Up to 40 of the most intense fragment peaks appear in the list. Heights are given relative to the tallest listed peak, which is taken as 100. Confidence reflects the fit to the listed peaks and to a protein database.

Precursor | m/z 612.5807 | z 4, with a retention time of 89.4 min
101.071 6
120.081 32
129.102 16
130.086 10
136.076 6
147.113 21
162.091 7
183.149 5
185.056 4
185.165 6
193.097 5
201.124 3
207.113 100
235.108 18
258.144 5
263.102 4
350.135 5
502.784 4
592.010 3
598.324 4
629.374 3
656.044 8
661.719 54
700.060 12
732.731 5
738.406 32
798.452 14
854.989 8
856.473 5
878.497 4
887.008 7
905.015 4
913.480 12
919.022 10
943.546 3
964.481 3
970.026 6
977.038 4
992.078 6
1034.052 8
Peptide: SFDDPIVQTERIRLPYELQK (0.90)
Chemical formula: C110H175N29O34 | Calculated mass: 2446.2856 Da | Matched intensity: 73% | Cleavages seen: 6 of 19 | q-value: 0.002 | Source protein: Heat shock 70 kDa protein 4L (Hspa4l, P48722) | Protein positions: 74-93 | Taxon: Mus musculus | Neutral mass: 2446.294 Da | Order not shown by the fragments: S1-F2, V7-Q19
Annotation: a2+ = 207.113, y16+++ = 661.719, y18+++ = 738.406, Imm-F = 120.081, y1+ = 147.113, b2+ = 235.108, y1-H2O+ = 129.102, y17+++ = 700.060, y1-NH3+ = 130.086, y14++ = 887.008, Imm-Y = 136.076, y16++ = 992.078, Imm-Q = 101.071, y2-NH3+ = 258.144, b3+ = 350.135, internal-FD = 263.102, y14-NH3++ = 878.497, y15+++ = 629.374, y15++ = 943.546

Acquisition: The sample was prepared from Mus musculus. Sample details: strain: C57BL/10J; extract: SDS lysate, MED FASP LysC and trypsin digest. The digestion used trypsin. Setup: Q Exactive HF, HCD.